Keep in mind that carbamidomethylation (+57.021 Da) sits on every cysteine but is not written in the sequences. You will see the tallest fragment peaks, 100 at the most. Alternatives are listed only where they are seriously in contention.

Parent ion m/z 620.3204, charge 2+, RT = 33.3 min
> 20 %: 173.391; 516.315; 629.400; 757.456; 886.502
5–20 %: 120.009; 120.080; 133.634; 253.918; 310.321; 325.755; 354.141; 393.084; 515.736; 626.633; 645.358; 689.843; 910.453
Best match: (-17.03)-QNQEGAILEVR, 0.90
Chemical formula: C52H86N16O19
Monoisotopic mass: 1238.6255 Da
Source protein: Cyclic di-GMP phosphodiesterase Gmr (gmr5, A0A0D8FU03)
Position in protein: 110-120
Residues the ladder does not order: Q1-Q3, G5-A6, L8-R11
Fragment matches: 354.141 [b3], 516.315 [y4], 629.400 [y5], 757.456 [y7], 886.502 [y8]

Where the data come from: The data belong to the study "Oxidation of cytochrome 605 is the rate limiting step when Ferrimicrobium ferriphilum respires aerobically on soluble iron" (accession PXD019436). Sample origin: Ferrimicrobium acidiphilum DSM 19497. Recorded for this sample: run type: fraction series; strain: DSM 19497; material: cells; fraction: basic reverse phase fraction 04. Digest: trypsin. Fragmentation by HCD; spectra measured on Orbitrap Fusion.